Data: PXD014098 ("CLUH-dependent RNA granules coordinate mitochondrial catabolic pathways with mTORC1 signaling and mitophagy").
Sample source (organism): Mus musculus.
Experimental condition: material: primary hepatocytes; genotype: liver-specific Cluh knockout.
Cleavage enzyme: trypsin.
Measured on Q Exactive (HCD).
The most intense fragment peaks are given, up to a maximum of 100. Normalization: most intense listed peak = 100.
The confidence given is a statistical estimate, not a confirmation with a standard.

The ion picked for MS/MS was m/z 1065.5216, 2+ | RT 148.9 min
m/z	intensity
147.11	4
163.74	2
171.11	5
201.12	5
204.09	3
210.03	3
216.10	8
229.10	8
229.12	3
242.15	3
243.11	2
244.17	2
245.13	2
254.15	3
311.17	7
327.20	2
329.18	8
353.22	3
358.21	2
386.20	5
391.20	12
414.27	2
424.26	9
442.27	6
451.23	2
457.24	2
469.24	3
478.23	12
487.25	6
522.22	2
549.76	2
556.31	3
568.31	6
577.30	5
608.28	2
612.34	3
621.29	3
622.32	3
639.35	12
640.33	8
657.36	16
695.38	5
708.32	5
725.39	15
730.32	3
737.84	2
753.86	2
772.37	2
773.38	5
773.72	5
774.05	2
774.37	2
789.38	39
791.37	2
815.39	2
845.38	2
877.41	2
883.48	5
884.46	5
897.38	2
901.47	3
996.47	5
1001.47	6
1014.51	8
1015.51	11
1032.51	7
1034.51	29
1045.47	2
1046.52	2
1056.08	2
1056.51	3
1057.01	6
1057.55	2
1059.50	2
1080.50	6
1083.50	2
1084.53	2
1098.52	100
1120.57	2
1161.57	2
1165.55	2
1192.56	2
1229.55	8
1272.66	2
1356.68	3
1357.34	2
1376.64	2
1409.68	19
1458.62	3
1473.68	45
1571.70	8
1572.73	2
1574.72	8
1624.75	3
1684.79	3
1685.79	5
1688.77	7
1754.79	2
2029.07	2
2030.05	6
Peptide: AVASLNTPFMPPDPDVSPM(+15.99)K - 99%
Mods: oxidation on M19; Theoretical neutral mass: 2129.0173 Da; Bonds covered: 15 of 19; Protein's organism: Mus musculus; Measured neutral mass: 2129.029 Da; Residues the ladder does not order: A1-V2, P12-D13, P14-D15, P18-M19
Peak assignments: 147.11: y1, 171.11: b2, 201.12: internal-SL, 216.10: internal-NT, 242.15: b3, 245.13: internal-PF, 311.17: b4-H2O, 327.20: y3-CH4SO, 329.18: b4, 386.20: internal-ASLN, 391.20: y3, 414.27: a5, 424.26: b5-H2O, 442.27: b5, 478.23: y4, 522.22: internal-PPDPD, 549.76: y10(2+), 556.31: b6, 577.30: y5, 621.29: internal-PPDPDV, 639.35: b7-H2O, 640.33: b7-NH3, 657.36: b7, 725.39: y7-CH4SO, 772.37: y7-NH3, 789.38: y7, 883.48: b9-H2O, 884.46: b9-NH3, 901.47: b9, 1001.47: y9, 1014.51: b10-H2O, 1032.51: b10, 1034.51: y10-CH4SO, 1056.51: parent-H2O(2+), 1057.01: parent-NH3(2+), 1080.50: y10-H2O, 1098.52: y10, 1165.55: y11-CH4SO, 1229.55: y11, 1376.64: y12, 1409.68: y13-CH4SO, 1473.68: y13, 1574.72: y14, 1688.77: y15